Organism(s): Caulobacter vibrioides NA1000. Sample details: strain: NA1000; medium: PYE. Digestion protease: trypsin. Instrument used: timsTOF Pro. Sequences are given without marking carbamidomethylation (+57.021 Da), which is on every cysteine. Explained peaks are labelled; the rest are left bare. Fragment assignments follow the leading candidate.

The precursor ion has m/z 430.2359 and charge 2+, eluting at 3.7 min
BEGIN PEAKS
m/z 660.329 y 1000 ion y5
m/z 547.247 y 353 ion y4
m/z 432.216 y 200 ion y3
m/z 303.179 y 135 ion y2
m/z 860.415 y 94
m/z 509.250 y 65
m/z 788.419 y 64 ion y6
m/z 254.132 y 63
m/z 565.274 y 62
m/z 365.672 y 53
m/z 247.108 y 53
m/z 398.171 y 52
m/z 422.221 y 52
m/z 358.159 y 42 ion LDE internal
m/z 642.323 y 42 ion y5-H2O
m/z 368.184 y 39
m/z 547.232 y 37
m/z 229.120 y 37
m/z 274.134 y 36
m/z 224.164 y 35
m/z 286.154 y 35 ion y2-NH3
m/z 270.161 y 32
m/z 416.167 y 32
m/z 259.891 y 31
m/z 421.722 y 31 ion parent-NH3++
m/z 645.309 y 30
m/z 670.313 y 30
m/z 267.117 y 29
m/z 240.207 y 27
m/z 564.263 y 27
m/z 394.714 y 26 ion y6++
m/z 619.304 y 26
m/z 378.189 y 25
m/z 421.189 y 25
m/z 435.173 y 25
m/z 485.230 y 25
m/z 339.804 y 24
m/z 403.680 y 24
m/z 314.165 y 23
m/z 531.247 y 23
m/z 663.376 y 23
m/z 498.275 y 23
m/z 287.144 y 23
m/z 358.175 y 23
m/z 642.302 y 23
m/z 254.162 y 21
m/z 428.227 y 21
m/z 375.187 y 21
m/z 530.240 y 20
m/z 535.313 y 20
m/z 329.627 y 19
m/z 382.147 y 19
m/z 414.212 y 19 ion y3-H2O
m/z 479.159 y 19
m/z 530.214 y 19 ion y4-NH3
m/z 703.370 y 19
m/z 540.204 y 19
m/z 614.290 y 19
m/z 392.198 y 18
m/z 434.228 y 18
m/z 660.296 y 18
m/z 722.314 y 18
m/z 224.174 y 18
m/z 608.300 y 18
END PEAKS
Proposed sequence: AKLDEQR, 0.99
Mods: none; Elemental formula: C35H62N12O13; Calculated monoisotopic mass: 858.4559 Da; Explained intensity: 55%; Backbone bonds with an ion: 5 of 6; Protein's organism: Caulobacter vibrioides; Order not fixed by the main ion series: Q6-R7